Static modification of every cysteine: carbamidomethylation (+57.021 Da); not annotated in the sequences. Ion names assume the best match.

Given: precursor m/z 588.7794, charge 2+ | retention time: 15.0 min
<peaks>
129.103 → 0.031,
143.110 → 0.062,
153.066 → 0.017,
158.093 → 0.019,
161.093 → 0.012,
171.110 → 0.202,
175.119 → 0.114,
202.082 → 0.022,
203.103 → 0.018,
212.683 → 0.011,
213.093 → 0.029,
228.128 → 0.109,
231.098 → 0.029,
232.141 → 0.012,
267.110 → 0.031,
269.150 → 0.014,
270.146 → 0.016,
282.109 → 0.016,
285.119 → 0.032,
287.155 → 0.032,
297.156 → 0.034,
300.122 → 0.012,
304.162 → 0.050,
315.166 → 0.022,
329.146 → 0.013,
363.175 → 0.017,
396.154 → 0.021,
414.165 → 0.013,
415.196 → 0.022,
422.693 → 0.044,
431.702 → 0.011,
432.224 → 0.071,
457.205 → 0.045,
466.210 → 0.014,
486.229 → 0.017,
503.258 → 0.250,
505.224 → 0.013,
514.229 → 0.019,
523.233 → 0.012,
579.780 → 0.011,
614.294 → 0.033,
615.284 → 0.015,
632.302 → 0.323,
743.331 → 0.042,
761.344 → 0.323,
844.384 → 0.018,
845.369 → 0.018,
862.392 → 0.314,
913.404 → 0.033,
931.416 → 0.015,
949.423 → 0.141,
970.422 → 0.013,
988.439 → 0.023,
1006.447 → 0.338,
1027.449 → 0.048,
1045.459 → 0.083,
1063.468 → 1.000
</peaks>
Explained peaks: {"y1": 175.119, "y2": 304.162, "y3": 432.224, "y4": 503.258, "y5": 632.302, "y6": 761.344, "y7": 862.392, "y7 2+": 431.702, "y8": 949.423, "y9": 1006.447, "y10": 1063.468, "b4": 315.166, "y1-NH3": 158.093, "y3-NH3": 415.196, "y4-NH3": 486.229, "y5-H2O": 614.294, "y6-H2O": 743.331, "y7-H2O": 844.384, "y7-NH3": 845.369, "y7-H2O 2+": 422.693, "y8-H2O": 931.416, "y8-H2O 2+": 466.210, "y9-H2O": 988.439, "y10-H2O": 1045.459, "y10-H2O 2+": 523.233, "b4-H2O": 297.156, "p-H2O 2+": 579.780, "GGS internal": 202.082, "TE-CO internal": 203.103, "TE internal": 231.098, "EAQ internal": 329.146}
Sequences that fit:
1. IGGSTEEAQER [0.99]
Chemical formula: C46H77N15O21 | Precursor mass error: +2.0 ppm | Cleavages seen: 10 of 10 | From protein: D-3-phosphoglycerate dehydrogenase (serA-2, Q577L4) | Measured neutral mass: 1175.544 Da | Stretches of unproven order: none

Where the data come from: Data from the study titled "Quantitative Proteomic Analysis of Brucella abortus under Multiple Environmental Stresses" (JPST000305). Material from Brucella abortus was analysed. Sample conditions: strain: 104-M; material: cells. Digested with trypsin. Instrument used: Q Exactive.